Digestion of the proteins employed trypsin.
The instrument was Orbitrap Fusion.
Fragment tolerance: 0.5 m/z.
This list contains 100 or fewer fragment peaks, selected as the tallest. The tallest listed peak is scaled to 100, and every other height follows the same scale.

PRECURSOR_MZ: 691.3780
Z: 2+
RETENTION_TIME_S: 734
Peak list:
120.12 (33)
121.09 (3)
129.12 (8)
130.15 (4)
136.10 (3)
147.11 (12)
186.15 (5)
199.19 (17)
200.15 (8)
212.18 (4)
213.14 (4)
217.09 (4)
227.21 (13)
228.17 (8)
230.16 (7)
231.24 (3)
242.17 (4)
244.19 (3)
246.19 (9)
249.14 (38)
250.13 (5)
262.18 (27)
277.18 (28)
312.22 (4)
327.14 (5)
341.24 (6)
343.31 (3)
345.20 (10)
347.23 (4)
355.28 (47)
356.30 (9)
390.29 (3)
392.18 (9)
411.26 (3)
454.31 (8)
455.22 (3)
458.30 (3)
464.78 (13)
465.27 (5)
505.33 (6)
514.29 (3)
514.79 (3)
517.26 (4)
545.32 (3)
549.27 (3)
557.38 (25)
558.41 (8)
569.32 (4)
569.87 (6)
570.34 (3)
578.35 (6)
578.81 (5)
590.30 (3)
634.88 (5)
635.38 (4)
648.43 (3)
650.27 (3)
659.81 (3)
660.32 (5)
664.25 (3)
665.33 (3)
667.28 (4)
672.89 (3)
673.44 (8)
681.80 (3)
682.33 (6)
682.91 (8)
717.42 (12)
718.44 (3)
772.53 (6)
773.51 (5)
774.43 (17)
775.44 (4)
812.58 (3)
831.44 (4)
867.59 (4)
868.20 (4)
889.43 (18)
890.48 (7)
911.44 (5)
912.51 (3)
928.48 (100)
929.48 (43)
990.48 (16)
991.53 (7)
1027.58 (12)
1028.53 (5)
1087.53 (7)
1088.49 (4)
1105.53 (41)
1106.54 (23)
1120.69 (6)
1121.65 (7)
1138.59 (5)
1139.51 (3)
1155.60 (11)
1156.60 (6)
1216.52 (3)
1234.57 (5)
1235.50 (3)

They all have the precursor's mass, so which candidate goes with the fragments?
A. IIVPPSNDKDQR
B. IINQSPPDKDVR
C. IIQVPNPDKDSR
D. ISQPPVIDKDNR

Result: C, IIQVPNPDKDSR. The b and y ion matches total 5 for A, 6 for B, 16 for C and 1 for D.

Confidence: 99%
What each peak is: 199.19: a2+, 227.21: b2+, 244.19: y2-H2O+, 262.18: y2+, 355.28: b3+, 356.30: b3+ 13C, 454.31: b4+, 455.22: b4+ 13C, 464.78: y8++, 505.33: y4+, 578.35: y10++, 634.88: y11++, 648.43: b6-NH3+, 665.33: b6+, 717.42: y6+, 718.44: y6+ 13C, 831.44: y7+, 911.44: y8-NH3+, 912.51: y8-NH3+ 13C, 928.48: y8+, 929.48: y8+ 13C, 1027.58: y9+, 1028.53: y9+ 13C, 1120.69: b10+, 1138.59: y10-NH3+, 1139.51: y10-NH3+ 13C, 1155.60: y10+, 1156.60: y10+ 13C